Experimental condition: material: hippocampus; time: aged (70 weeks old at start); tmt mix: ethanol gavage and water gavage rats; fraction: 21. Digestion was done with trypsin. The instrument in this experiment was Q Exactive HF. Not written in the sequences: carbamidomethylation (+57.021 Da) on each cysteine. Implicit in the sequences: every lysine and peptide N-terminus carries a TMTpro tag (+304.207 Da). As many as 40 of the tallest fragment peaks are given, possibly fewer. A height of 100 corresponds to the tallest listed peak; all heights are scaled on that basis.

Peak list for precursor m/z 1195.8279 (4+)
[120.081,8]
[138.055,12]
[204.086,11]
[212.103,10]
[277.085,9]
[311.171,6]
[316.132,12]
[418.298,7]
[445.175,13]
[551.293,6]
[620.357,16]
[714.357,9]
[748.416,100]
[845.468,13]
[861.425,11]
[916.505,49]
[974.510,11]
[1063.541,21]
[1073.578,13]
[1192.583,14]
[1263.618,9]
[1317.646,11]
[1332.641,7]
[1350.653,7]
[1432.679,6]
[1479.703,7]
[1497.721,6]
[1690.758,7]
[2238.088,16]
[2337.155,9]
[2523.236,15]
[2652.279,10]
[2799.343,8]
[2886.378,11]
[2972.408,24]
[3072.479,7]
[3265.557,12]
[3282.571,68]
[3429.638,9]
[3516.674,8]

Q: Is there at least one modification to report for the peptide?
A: Yes. What should be reported: oxidation on M7.

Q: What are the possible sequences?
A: LSDQPAM(ox)EASFPNVSSFEWVKDEEDEDVLFYTFQR (near certain, 99%)

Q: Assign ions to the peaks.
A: 120.081 [immonium F], 212.103 [int. PN], 277.085 [int. M(ox)E], 311.171 [int. PNV], 316.132 [int. PAM(ox)], 418.298 [b1], 445.175 [int. PAM(ox)E], 551.293 [y4], 620.357 [b3], 714.357 [y5], 748.416 [b4], 845.468 [b5], 861.425 [y6], 916.505 [b6], 974.510 [y7], 1063.541 [b7], 1073.578 [y8], 1192.583 [b8], 1263.618 [b9], 1317.646 [y10], 1332.641 [b10-H2O], 1350.653 [b10], 1432.679 [y11], 1479.703 [b11-H2O], 1497.721 [b11], 1690.758 [y13], 2238.088 [y15], 2337.155 [y16], 2523.236 [y17], 2652.279 [y18], 2799.343 [y19], 2886.378 [y20], 3072.479 [y22], 3265.557 [y24-H2O]

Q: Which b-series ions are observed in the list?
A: b1, b3, b4, b5, b6, b7, b8, b9, b10 and b11.

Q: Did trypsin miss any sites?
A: The sequence shows 1: after K21.